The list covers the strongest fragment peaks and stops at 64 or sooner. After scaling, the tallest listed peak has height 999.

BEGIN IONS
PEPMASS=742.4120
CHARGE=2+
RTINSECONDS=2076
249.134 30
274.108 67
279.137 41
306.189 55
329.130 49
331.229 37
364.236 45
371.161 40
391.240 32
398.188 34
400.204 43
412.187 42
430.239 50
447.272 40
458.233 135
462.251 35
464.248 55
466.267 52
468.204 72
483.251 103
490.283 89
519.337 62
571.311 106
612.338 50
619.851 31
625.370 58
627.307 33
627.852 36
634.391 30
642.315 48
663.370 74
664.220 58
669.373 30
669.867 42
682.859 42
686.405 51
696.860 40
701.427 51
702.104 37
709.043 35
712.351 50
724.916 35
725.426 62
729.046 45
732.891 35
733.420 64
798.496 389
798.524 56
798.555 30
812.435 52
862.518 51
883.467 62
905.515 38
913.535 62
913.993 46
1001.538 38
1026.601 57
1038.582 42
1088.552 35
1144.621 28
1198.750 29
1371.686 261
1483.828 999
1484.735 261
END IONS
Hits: {"ASEGLIDPVIGREK": 0.90}
Modified residues: none | Calculated monoisotopic mass: 1482.8042 Da | Mass error: +3.5 ppm | Matched intensity: 40% | Cleavages seen: 6 of 13 | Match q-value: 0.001 | Observed mass: 1482.809 Da | Order not shown by the fragments: A1-S2, E3-L5, V9-E13
Identified fragments:
precursor	1483.83
y7	798.50
b5	458.23
b6	571.31
y12++	663.37
precursor-H2O++	733.42
y9	1026.60
y6	701.43
y7-NH3++	391.24
b13++	669.37

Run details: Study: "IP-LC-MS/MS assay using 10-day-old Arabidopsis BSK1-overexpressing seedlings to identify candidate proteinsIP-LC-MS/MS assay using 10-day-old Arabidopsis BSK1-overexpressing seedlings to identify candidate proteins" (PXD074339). This sample is of Arabidopsis thaliana origin. Experimental condition: material: seedlings; time: 10 days; extract: anti-GFP immunoprecipitation. Proteolysis: trypsin. Instrument = timsTOF Pro; fragmentation = CID.